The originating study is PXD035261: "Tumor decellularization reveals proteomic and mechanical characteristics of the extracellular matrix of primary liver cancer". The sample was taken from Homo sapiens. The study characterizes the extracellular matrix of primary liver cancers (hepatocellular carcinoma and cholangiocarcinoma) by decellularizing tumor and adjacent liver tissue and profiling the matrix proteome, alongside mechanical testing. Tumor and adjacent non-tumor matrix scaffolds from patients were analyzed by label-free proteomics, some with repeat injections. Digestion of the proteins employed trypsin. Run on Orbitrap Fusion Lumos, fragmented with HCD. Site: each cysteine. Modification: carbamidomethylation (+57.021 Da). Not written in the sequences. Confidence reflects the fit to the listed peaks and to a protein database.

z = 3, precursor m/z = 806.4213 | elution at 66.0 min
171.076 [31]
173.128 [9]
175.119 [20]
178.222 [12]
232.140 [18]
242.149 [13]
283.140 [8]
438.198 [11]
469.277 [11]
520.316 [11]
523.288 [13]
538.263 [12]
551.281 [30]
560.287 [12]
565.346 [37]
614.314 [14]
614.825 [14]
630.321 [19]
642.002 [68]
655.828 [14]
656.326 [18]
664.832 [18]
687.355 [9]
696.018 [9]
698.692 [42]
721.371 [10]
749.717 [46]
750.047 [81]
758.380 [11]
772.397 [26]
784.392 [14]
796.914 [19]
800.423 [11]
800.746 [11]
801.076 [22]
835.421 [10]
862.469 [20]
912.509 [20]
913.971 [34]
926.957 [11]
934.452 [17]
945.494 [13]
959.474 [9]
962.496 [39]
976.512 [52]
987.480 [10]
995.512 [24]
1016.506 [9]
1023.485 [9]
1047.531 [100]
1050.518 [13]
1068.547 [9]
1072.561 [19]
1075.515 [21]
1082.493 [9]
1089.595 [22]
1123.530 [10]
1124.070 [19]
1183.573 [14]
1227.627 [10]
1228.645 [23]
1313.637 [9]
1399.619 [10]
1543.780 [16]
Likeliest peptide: KSIVHPSYNSNTLNNDIM[+15.9949]LIK
How sure: fairly confident, 90%
Modified residues: oxidation on M18; Chemical formula: C105H173N29O34S; Calculated monoisotopic mass: 2416.2420 Da; Precursor error: +0.0 ppm; Explained intensity: 25%; Bond coverage: 7 of 20; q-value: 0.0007; Neutral mass: 2416.242 Da; Termini: one end was not made by the enzyme; Residues whose order the peaks leave open: K1-H5, P6-N11, D16-I17, M18-K21
What each peak is:
976.512 → y_8+
565.346 → b_5+
1089.595 → y_9+
801.076 → prec-NH3+++ isotope
912.509 → y_8-CH4SO+
862.469 → y_7+
1072.561 → y_9-NH3+
664.832 → b_12++
656.326 → b_12-NH3++
655.828 → b_12-H2O++
614.314 → b_11++
800.746 → prec-NH3+++
926.957 → y_16++
800.423 → prec-H2O+++
520.316 → y_4+
721.371 → b_13++
835.421 → b_15++
687.355 → y_12-H2O++